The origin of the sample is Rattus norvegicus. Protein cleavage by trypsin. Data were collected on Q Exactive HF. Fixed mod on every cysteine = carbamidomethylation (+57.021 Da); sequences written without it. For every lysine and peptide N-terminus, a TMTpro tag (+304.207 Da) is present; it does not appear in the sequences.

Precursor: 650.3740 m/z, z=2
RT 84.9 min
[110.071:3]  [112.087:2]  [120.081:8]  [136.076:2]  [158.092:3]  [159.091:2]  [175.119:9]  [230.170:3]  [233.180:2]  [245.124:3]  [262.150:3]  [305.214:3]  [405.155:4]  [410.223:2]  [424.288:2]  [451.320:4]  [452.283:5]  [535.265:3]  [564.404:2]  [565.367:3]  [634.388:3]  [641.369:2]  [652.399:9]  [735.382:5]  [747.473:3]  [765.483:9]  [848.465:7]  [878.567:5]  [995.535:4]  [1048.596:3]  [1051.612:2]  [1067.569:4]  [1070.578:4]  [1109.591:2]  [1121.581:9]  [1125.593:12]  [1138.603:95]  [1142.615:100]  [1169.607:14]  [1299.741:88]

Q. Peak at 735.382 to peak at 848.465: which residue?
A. The interval measures 113.083 and matches leucine or isoleucine (L/I), residue mass 113.084.

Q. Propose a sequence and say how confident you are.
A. FLSILCSR (prob. 0.99)

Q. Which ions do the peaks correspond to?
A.
precursor: 1299.741
b4: 765.483
b3: 652.399
y1: 175.119
imm(F): 120.081
y7: 848.465
b5: 878.567
b1: 452.283
y6: 735.382
y3-NH3: 405.155
intact tag: 305.214
b2: 565.367
y2: 262.150
b3-H2O: 634.388
y2-NH3: 245.124
y1-NH3: 158.092
b4-H2O: 747.473
y4: 535.265
a1: 424.288
imm(R-NH3): 112.087
precursor-H2O²⁺: 641.369

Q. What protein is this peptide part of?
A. Annexin A4 (Anxa4, P55260), residues 193 to 200.